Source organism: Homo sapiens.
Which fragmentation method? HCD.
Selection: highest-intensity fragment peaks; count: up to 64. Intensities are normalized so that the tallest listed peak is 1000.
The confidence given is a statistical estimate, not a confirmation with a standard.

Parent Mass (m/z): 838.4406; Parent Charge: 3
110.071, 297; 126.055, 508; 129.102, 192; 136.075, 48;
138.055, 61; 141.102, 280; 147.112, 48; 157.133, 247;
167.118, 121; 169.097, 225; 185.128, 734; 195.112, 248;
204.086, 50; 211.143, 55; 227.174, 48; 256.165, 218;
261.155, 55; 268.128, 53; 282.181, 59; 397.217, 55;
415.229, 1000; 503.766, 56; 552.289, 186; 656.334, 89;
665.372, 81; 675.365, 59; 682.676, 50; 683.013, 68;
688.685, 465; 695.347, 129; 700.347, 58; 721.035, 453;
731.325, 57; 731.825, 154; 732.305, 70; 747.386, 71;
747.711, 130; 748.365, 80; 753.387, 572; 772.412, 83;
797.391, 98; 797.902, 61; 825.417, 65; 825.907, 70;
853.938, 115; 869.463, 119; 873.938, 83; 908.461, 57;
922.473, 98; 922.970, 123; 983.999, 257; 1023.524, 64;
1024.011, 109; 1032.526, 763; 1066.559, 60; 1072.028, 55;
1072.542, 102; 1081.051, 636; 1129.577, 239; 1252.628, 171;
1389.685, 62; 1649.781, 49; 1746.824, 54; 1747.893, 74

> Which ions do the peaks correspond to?
y1: 147.112
y2: 261.155
y4: 415.229
y5: 552.289
y6: 665.372
y10: 1066.559
y12: 1252.628
y13: 1389.685
y13++: 695.347
y18++: 983.999
y19++: 1032.526
y20++: 1081.051
y21++: 1129.577
y21+++: 753.387
b2: 185.128
b3: 256.165
y1-H2O: 129.102
y4-H2O: 397.217
y19-H2O++: 1023.524
y19-NH3++: 1024.011
y20-NH3++: 1072.542
b2-H2O: 167.118
a2: 157.133
int. AP-CO: 141.102
int. AP: 169.097
int. PP: 195.112
int. PPVLMH: 675.365
immonium H: 110.071

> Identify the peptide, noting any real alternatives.
LAAPPPPVLMHHGESSQVLHPGNK
Probability correct: 99%